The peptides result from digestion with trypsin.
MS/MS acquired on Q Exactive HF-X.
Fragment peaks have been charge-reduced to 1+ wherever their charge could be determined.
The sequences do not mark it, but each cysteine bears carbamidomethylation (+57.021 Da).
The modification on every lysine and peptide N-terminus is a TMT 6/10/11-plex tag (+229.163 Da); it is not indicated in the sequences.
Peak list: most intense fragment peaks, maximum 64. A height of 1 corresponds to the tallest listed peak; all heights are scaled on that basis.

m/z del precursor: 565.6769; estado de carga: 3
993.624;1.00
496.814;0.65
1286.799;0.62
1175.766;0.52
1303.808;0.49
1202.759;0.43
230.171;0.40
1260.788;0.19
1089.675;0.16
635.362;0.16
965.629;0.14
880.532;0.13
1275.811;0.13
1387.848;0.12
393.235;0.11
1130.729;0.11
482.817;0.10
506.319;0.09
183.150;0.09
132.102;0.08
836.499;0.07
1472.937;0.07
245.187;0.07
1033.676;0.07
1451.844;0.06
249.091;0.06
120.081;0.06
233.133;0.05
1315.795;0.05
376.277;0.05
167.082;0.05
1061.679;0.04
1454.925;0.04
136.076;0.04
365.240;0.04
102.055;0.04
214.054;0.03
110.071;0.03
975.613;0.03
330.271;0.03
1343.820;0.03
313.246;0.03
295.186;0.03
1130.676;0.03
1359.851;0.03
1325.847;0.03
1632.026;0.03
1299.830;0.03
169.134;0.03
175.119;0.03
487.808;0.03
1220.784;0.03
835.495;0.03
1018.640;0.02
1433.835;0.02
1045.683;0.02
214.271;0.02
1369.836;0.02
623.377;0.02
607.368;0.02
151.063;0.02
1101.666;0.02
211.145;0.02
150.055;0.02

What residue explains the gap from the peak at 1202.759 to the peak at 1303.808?
A gap of 101.049 fits threonine (T), residue mass 101.048.

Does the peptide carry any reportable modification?
The answer is yes: oxidation on M8.

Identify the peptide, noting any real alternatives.
1. YLEKPITM(+15.99)LL [0.99]

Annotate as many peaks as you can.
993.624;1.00 [n/a]
496.814;0.65 [b4++]
1286.799;0.62 [n/a]
1175.766;0.52 [n/a]
1303.808;0.49 [b7]
1202.759;0.43 [b6]
230.171;0.40 [whole tag]
1260.788;0.19 [n/a]
1089.675;0.16 [b5]
635.362;0.16 [b3]
965.629;0.14 [n/a]
880.532;0.13 [n/a]
1275.811;0.13 [a7]
1387.848;0.12 [n/a]
393.235;0.11 [b1]
1130.729;0.11 [n/a]
482.817;0.10 [n/a]
506.319;0.09 [b2]
183.150;0.09 [int(PI-CO)]
132.102;0.08 [y1]
836.499;0.07 [n/a]
1472.937;0.07 [n/a]
245.187;0.07 [y2]
1033.676;0.07 [n/a]
1451.844;0.06 [n/a]
249.091;0.06 [int(TM(+15.99))]
120.081;0.06 [n/a]
233.133;0.05 [n/a]
1315.795;0.05 [n/a]
376.277;0.05 [n/a]
167.082;0.05 [n/a]
1061.679;0.04 [a5]
1454.925;0.04 [n/a]
136.076;0.04 [imm. Y]
365.240;0.04 [a1]
102.055;0.04 [imm. E]
214.054;0.03 [n/a]
110.071;0.03 [n/a]
975.613;0.03 [n/a]
330.271;0.03 [n/a]
1343.820;0.03 [n/a]
313.246;0.03 [n/a]
295.186;0.03 [n/a]
1130.676;0.03 [n/a]
1359.851;0.03 [n/a]
1325.847;0.03 [n/a]
1632.026;0.03 [n/a]
1299.830;0.03 [n/a]
169.134;0.03 [n/a]
175.119;0.03 [n/a]
487.808;0.03 [b4-H2O++]
1220.784;0.03 [n/a]
835.495;0.03 [n/a]
1018.640;0.02 [n/a]
1433.835;0.02 [n/a]
1045.683;0.02 [n/a]
214.271;0.02 [n/a]
1369.836;0.02 [n/a]
623.377;0.02 [n/a]
607.368;0.02 [a3]
151.063;0.02 [n/a]
1101.666;0.02 [n/a]
211.145;0.02 [int(PI)]
150.055;0.02 [n/a]